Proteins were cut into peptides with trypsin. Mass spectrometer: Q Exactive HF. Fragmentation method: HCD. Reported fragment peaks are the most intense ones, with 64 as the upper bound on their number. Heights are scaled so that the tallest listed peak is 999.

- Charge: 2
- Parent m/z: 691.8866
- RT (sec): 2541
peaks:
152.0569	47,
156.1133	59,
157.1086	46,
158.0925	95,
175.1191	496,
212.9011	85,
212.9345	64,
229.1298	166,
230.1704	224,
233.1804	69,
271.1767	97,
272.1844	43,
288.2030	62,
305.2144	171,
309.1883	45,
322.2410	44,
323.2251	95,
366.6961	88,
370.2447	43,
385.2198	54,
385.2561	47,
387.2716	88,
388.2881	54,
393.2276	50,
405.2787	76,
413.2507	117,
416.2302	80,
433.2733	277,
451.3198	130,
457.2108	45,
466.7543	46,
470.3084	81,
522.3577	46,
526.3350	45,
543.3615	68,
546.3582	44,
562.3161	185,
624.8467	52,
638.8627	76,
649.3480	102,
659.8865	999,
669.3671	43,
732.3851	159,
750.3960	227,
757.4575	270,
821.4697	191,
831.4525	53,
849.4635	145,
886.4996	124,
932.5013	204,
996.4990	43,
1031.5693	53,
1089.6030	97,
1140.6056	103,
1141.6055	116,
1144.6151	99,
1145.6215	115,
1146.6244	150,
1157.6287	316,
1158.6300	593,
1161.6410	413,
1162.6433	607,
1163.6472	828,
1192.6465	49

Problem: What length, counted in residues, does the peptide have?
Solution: 9 residues.

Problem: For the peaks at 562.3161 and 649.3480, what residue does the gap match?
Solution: The spacing comes out at 87.0319. That corresponds to serine (S), residue mass 87.0320.

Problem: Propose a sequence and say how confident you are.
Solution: (tmtpro)-QESTVM(ox)VLR, 0.99

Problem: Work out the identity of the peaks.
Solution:
157.1086 y1-H2O
158.0925 y1-NH3
175.1191 y1
271.1767 y2-NH3
288.2030 y2
305.2144 intact tag
370.2447 y3-NH3
387.2716 y3
405.2787 a1
433.2733 b1
470.3084 y4-CH4SO
562.3161 b2
649.3480 b3
659.8865 parent-CH4SO++
732.3851 b4-H2O
750.3960 b4
757.4575 y7-CH4SO
821.4697 a5
831.4525 b5-H2O
849.4635 b5
886.4996 y8-CH4SO
932.5013 b6-CH4SO
996.4990 b6
1031.5693 b7-CH4SO